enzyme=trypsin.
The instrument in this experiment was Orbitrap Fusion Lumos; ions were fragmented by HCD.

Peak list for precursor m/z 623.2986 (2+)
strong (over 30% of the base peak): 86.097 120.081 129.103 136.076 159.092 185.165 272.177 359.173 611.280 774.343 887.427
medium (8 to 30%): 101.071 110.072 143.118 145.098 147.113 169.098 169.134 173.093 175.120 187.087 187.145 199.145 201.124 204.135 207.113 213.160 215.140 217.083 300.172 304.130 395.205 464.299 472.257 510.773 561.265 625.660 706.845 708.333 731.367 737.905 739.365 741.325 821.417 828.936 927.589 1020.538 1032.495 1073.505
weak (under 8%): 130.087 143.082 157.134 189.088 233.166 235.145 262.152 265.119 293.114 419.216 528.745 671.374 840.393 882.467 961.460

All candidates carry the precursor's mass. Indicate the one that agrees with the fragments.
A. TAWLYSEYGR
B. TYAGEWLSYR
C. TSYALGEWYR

Answer A: TAWLYSEYGR.

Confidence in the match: 0.99
What each peak is:
* 86.097 = immonium L/I
* 136.076 = immonium Y
* 145.098 = a2
* 159.092 = immonium W
* 173.093 = b2
* 175.120 = y1
* 189.088 = int(SE-CO)
* 217.083 = int(SE)
* 265.119 = int(EY-CO)
* 272.177 = int(WL-CO)
* 293.114 = int(EY)
* 300.172 = int(WL)
* 359.173 = b3
* 395.205 = y3
* 472.257 = b4
* 528.745 = y8-NH3++
* 611.280 = y5
* 774.343 = y6
* 887.427 = y7
* 1073.505 = y8